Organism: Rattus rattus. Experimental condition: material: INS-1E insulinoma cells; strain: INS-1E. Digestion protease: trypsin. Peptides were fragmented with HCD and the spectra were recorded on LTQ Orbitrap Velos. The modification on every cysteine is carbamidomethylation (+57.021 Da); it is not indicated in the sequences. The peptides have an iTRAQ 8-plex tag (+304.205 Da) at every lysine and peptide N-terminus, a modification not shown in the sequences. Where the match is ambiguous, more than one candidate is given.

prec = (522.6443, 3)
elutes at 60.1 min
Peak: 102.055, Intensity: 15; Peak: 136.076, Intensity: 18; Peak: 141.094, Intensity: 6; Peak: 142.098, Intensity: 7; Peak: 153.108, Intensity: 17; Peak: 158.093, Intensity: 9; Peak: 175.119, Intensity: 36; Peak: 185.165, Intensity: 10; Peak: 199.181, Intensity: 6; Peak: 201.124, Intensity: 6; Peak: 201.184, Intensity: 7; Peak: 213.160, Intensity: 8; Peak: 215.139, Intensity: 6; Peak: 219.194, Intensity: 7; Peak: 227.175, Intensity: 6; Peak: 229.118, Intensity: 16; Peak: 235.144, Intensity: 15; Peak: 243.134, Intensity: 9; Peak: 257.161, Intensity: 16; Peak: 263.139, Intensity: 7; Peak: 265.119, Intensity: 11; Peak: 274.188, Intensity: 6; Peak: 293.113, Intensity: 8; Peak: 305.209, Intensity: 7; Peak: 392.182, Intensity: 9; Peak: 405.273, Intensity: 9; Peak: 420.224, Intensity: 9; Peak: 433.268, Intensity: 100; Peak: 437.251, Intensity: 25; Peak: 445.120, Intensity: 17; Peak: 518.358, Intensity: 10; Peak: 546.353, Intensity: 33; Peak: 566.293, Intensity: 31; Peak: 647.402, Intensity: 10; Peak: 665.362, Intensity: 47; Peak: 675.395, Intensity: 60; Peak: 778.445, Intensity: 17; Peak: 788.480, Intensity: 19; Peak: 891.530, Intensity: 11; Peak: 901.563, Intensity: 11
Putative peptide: QLELLVEYVR
P(correct): 99%
Modified residues: only the fixed ones | Molecular formula: C65[13C]7H120N17[15N]O20 | Calculated mass: 1564.9131 Da | Share of listed intensity explained: 91% | Bonds covered: 9 of 9 | Order not shown by the fragments: none
Assigned peaks:
433.268 b(1)
675.395 b(3)
665.362 y(5)
175.119 y(1)
546.353 b(2)
566.293 y(4)
437.251 y(3)
788.480 b(4)
136.076 Y immonium
778.445 y(6)
229.118 VE internal
257.161 y(2)-NH3
102.055 E immonium
235.144 YV-CO internal
901.563 b(5)
265.119 EY-CO internal
891.530 y(7)
647.402 a(3)
185.165 LV-CO internal
518.358 a(2)
243.134 LE internal
405.273 a(1)
392.182 VEY internal
158.093 y(1)-NH3
420.224 y(3)-NH3
213.160 LV internal
293.113 EY internal
305.209 intact tag
263.139 YV internal
199.181 LL-CO internal
215.139 LE-CO internal
274.188 y(2)
201.124 VE-CO internal
227.175 LL internal